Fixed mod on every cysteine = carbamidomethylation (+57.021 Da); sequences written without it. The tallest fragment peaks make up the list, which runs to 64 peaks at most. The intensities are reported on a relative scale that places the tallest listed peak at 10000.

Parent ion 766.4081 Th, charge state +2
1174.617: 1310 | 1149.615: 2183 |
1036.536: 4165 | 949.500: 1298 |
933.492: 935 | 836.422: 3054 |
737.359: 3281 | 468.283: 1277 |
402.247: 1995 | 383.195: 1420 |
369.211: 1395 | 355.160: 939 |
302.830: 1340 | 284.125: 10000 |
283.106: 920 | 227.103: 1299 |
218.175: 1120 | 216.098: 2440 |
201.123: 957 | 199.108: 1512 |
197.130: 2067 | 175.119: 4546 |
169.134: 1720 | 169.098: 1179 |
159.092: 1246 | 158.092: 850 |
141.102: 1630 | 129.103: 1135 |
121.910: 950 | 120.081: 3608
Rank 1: VPADISIVGYDNIR (confident, 99%)
Chemical formula: C68H110N18O22; Calculated monoisotopic mass: 1530.8042 Da; Precursor mass error: -1.7 ppm; Intensity explained: 65%; Bond coverage: 8 of 13; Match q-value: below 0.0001; Organism: Proteus mirabilis; Precursor neutral mass: 1530.802 Da; Stretches of unproven order: V1-P2, A3-D4, G9-D11, N12-I13
Explained peaks: 175.119 (y1 +R) | 402.247 (y3 +NI) | 737.359 (y6 +GYD) | 836.422 (y7 +V) | 949.500 (y8 +I) | 1036.536 (y9 +S) | 1149.615 (y10 +I) | 197.130 (b2 +VP) | 383.195 (b4 +AD) | 158.092 (y1-NH3) | 169.134 (a2) | 141.102 (PA-CO internal) | 169.098 (PA internal) | 201.123 (IS internal) | 284.125 (PAD internal)

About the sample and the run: The study covers Candida albicans and Proteus mirabilis HI4320. The sample: strain: HI4320; medium: KBM cell culture medium; treatment: none (unconditioned medium); time: 5 h. The enzyme used for digestion was trypsin. Measured on Q Exactive HF.